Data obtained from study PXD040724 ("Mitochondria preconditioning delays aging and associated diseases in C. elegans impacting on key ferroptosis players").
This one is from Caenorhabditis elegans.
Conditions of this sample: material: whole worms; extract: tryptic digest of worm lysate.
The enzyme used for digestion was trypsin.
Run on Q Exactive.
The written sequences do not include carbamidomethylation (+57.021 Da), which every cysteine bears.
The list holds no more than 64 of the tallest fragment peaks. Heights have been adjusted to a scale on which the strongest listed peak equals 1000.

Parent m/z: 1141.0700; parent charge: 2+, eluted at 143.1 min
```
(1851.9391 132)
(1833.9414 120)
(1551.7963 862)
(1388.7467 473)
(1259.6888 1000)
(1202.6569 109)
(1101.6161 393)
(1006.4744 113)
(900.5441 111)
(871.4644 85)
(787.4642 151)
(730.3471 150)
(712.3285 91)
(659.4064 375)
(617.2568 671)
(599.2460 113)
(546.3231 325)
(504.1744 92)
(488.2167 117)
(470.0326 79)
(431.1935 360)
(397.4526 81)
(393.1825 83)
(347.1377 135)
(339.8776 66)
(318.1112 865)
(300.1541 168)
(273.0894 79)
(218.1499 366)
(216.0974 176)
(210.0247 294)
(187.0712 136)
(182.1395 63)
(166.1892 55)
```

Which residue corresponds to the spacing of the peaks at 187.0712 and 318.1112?
Between the peaks lies a gap of 131.0400, matching methionine (M), for which the residue mass is 131.0405.

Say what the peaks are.
218.1499 → y2 +AK
546.3231 → y5 +NTI
659.4064 → y6 +L
787.4642 → y7 +Q
900.5441 → y8 +I
1101.6161 → y10 +SN
1202.6569 → y11 +T
1259.6888 → y12 +G
1388.7467 → y13 +E
1551.7963 → y14 +Y
187.0712 → b2 +DA
318.1112 → b3 +M
431.1935 → b4 +I
488.2167 → b5 +G
617.2568 → b6 +E
730.3471 → b7 +I
599.2460 → b6-18
712.3285 → b7-18
216.0974 → int. NT
300.1541 → int. IGE

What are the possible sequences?
1. DAMIGEIYEGTSNIQLNTIAK (prob. 99%)